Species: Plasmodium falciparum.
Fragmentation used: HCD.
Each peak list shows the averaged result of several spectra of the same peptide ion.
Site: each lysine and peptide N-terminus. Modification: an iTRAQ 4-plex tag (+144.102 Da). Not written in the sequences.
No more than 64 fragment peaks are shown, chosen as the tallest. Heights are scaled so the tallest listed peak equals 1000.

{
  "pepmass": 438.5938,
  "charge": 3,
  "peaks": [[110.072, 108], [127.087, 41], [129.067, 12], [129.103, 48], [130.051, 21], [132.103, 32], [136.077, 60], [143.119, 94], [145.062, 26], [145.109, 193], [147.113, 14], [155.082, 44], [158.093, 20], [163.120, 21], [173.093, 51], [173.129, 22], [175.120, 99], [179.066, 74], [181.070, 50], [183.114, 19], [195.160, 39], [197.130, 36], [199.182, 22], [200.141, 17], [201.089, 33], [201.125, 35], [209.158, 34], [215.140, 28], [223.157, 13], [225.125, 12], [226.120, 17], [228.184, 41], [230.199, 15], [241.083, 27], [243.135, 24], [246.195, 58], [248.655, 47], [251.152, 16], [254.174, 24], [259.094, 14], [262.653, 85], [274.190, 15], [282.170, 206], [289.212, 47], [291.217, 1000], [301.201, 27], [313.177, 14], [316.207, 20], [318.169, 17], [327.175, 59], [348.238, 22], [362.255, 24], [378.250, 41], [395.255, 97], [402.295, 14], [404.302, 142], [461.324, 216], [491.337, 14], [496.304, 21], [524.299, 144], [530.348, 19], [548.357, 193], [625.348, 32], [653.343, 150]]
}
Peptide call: HLEELSGIK
P(correct): 99%
Theoretical neutral mass: 1312.7594 Da; Bonds covered: 8 of 8; Stretches of unproven order: none
Labelled peaks:
- imm H, 110.07
- internal SG, 145.06
- whole tag, 145.11
- internal LS-CO, 173.13
- internal LS-H2O, 183.11
- internal LS, 201.13
- internal LE-CO, 215.14
- internal LE-H2O, 225.13
- internal EE-H2O, 241.08
- internal LE, 243.14
- a1, 254.17
- internal EE, 259.09
- b3++, 262.65
- y1-NH3, 274.19
- b1, 282.17
- y1, 291.22
- b4-H2O++, 318.17
- b4++, 327.18
- b2, 395.26
- y2, 404.30
- y3, 461.32
- a3, 496.30
- b3, 524.30
- y4-H2O, 530.35
- y4, 548.36
- a4, 625.35
- b4, 653.34